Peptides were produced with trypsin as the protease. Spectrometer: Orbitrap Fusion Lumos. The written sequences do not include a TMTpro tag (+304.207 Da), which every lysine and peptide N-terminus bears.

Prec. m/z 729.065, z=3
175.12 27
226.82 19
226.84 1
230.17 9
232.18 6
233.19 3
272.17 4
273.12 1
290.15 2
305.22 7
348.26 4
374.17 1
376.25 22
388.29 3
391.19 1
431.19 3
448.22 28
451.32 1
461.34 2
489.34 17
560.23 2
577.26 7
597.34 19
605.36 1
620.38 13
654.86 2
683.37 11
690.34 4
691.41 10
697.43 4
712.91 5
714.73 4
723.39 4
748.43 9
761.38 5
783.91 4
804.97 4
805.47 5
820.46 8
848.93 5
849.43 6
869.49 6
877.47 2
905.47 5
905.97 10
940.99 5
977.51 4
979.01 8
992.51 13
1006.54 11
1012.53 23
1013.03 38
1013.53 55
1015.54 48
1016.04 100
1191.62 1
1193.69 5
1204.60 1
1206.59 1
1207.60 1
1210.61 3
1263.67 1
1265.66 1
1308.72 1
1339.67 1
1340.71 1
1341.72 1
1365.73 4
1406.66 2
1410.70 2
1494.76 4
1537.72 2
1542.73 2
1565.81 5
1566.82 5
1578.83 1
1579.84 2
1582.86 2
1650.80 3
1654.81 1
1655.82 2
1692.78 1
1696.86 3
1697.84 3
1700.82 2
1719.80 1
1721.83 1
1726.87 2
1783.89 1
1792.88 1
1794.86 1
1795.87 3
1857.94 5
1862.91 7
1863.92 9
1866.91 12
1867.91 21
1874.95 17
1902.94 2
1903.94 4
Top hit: ALMAEGDKAIEGTDR (confident)
Elemental formula: C80[13C]14H159N21[15N]4O31S | Calculated monoisotopic mass: 2184.1706 Da | Cleavages seen: 14 of 14
Ion assignments:
175.12  y1
273.12  y2-NH3
290.15  y2
305.22  whole tag
348.26  a1
374.17  y3-NH3
376.25  b1
391.19  y3
431.19  y4-NH3
448.22  y4
461.34  a2
489.34  b2
560.23  y5-NH3
577.26  y5
597.34  y8²⁺
605.36  internal GDK
620.38  b3
654.86  y9²⁺
683.37  y10²⁺
690.34  y6
691.41  b4
712.91  b8²⁺
723.39  p-NH3³⁺
748.43  b9²⁺
761.38  y7
804.97  b10²⁺
805.47  b10²⁺ iso1
820.46  b5
848.93  y13²⁺
849.43  y13²⁺ iso1
869.49  b11²⁺
905.47  y14²⁺
992.51  b7
1193.69  y8
1308.72  y9
1365.73  y10
1494.76  y11
1565.81  y12
1566.82  y12 iso1
1696.86  y13